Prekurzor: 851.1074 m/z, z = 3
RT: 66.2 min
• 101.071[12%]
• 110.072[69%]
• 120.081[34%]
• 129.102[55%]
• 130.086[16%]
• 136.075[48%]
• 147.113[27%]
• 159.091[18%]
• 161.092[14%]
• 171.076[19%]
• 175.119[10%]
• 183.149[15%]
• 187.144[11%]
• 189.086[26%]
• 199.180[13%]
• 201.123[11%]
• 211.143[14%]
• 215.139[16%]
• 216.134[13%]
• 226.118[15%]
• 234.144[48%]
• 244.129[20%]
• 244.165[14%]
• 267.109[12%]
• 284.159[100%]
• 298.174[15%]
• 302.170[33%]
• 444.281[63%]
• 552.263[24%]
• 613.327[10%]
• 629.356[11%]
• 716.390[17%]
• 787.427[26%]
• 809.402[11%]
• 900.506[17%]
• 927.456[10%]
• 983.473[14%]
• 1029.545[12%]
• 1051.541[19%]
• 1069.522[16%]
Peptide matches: {"STLIDKYDLSNLHEIASGGAPLSK, carrying a sodium ion in place of a proton (+21.982 Da) at an undetermined site": "low"}
Observed mass: 2550.300 Da
Matched peaks: 110.072: imm(H), 129.102: y1-H2O, 130.086: y1-NH3, 136.075: imm(Y), 147.113: y1, 161.092: a2, 171.076: b2-H2O, 183.149: int. PL-CO, 187.144: int. TL-CO, 189.086: b2, 201.123: int. LS, 211.143: int. PL, 215.139: int. TL, 216.134: y2-H2O, 226.118: int. GAP, 234.144: y2, 244.129: int. DK, 284.159: b3-H2O, 298.174: int. PLS, 302.170: b3, 444.281: y4, 629.356: y7, 716.390: y8, 787.427: y9, 900.506: y10, 1051.541: y11

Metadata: enzyme=trypsin. Which instrument and fragmentation? Q Exactive and HCD.